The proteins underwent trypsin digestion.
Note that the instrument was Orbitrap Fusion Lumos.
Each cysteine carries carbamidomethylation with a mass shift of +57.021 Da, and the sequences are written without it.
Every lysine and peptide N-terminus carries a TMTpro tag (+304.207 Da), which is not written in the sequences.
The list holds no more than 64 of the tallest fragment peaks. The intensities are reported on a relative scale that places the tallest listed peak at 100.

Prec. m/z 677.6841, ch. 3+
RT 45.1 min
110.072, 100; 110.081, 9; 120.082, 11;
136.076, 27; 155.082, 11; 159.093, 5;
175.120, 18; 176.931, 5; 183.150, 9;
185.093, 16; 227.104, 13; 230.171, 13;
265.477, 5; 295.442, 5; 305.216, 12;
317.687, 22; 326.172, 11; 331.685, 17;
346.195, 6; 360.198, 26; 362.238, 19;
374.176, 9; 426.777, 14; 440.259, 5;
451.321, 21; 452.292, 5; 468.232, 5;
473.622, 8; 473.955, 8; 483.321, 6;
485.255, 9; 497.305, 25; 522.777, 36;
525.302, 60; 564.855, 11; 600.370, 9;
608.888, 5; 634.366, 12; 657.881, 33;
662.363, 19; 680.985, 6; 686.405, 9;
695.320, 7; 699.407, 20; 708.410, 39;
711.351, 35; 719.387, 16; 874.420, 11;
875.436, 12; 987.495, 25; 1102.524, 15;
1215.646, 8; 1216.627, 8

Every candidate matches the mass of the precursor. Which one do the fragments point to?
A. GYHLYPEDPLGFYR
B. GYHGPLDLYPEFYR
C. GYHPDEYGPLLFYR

B
Ion types: b and y; matched: 6 for A, 13 for B and 7 for C.

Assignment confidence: almost certain
Peak identities: 110.072 (immonium H); 120.082 (immonium F); 136.076 (immonium Y); 155.082 (GP internal); 175.120 (y1); 227.104 (PE internal); 305.216 (intact tag); 326.172 (PLD internal); 331.685 (b3²⁺); 360.198 (b4²⁺); 362.238 (b1); 374.176 (PEF internal); 468.232 (y3-NH3); 485.255 (y3); 497.305 (a2); 522.777 (b7²⁺); 525.302 (b2); 634.366 (a3); 662.363 (b3); 711.351 (y5); 719.387 (b4); 874.420 (y6); 987.495 (y7); 1102.524 (y8)